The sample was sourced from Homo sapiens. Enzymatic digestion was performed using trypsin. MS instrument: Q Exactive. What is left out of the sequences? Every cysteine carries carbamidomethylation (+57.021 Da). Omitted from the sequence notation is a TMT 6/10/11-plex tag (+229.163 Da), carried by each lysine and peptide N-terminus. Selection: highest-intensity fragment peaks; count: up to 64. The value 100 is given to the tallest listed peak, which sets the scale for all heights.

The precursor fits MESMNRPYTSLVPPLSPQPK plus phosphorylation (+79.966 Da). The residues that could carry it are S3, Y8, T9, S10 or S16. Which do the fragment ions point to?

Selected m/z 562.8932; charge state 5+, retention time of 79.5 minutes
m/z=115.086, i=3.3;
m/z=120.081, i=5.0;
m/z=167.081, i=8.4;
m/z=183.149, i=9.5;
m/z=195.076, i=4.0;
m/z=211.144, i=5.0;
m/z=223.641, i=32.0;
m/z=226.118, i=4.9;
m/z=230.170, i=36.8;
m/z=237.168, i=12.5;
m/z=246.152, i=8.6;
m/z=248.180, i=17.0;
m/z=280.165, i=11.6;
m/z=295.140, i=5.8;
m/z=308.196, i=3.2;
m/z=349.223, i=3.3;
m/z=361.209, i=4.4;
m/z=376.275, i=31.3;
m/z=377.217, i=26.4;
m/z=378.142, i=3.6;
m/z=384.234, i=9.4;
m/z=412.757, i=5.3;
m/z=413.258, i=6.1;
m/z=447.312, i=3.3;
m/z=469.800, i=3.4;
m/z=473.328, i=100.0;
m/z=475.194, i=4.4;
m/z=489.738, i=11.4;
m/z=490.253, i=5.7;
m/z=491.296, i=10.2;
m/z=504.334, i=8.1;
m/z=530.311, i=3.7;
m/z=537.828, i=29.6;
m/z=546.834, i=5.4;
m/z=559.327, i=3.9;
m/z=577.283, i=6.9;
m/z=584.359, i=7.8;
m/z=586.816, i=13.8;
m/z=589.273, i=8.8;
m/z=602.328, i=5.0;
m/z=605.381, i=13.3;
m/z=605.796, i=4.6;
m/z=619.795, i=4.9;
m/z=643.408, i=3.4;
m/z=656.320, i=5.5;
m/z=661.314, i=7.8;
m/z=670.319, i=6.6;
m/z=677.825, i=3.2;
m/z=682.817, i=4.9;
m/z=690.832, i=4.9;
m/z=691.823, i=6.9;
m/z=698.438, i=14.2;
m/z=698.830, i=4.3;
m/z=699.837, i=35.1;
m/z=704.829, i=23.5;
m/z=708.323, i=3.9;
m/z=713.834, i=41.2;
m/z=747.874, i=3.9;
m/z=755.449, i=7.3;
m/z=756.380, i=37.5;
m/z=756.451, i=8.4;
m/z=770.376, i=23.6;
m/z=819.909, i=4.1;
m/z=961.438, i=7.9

The modified site is S16, giving MESMNRPYTSLVPPLS(ph)PQPK. Modification at S16 explains y8^2 at 586.816, b10^2 at 713.834 and b11^2 at 770.376; modification at S10 does not. Putting the modification on S16 matches y8^2 at 586.816, b10^2 at 713.834 and b11^2 at 770.376; putting it on T9 does not. The assignment to S16 agrees with y8^2 at 586.816, b10^2 at 713.834 and b11^2 at 770.376, while the assignment to Y8 does not.

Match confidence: almost certain
Matched peaks: y1 = 376.275, y2 = 473.328, y2^2 = 237.168, y4 = 698.438, y8^2 = 586.816, b1 = 361.209, b2 = 490.253, b3 = 577.283, b4 = 708.323, b6^2 = 489.738, b8^2 = 619.795, b9^2 = 670.319, b10^2 = 713.834, b11^2 = 770.376, b12^2 = 819.909, y3-NH3 = 584.359, y5-H3PO4^2 = 384.234, y8-H3PO4^2 = 537.828, b6-NH3 = 961.438, b9-H2O^2 = 661.314, b10-H2O^2 = 704.829, int PL-CO = 183.149, int PL = 211.144, int PQ = 226.118, int PPL = 308.196, int PLS(ph) = 378.142, int PPLS(ph) = 475.194, intact tag = 230.170